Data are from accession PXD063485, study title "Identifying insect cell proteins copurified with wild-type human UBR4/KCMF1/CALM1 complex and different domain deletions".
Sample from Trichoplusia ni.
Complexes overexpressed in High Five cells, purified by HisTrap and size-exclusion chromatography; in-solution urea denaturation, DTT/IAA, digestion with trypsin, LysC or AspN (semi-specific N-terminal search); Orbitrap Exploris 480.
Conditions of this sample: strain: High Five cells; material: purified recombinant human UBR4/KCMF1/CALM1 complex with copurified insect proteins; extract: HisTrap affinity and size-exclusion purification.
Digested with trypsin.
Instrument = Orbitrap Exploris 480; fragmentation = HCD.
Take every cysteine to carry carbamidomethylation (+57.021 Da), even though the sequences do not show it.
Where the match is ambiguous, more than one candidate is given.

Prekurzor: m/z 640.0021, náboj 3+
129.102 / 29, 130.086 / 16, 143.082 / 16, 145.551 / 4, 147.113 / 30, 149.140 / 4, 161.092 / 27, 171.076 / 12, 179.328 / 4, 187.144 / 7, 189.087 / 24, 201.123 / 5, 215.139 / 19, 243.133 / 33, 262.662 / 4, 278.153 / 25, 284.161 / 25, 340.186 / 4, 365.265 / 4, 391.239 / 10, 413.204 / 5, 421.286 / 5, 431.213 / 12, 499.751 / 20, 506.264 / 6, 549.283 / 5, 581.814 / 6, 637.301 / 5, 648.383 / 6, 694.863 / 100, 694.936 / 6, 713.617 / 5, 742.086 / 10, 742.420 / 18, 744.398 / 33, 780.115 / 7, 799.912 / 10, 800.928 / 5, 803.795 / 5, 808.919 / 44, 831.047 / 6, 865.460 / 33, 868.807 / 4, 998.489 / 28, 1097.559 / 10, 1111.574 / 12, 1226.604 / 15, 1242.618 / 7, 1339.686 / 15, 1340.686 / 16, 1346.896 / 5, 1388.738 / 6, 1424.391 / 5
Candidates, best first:
- STLEVPERVLNSSDIMK - 99%
Theoretical neutral mass: 1916.9877 Da | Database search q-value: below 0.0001 | From protein: Kinesin-like protein KIF20B isoform X1 (LOC113499871, A0A7E5W7P1) | Location: 858-874 | Organism: Trichoplusia ni | Observed mass: 1916.984 Da
Labelled peaks: y_12 2+ (694.86); y_14 2+ (808.92); y_15 2+ (865.46); internal LE (243.13); y_13 2+ (744.40); y_1 (147.11); y_1-H2O (129.10); a_2 (161.09); b_3-H2O (284.16); y_2 (278.15); b_2 (189.09); internal TL (215.14); y_1-NH3 (130.09); b_4 (431.21); b_2-H2O (171.08); y_3 (391.24); y_14-H2O 2+ (799.91); internal TL-CO (187.14); y_10 2+ (581.81); y_4 (506.26); b_4-H2O (413.20)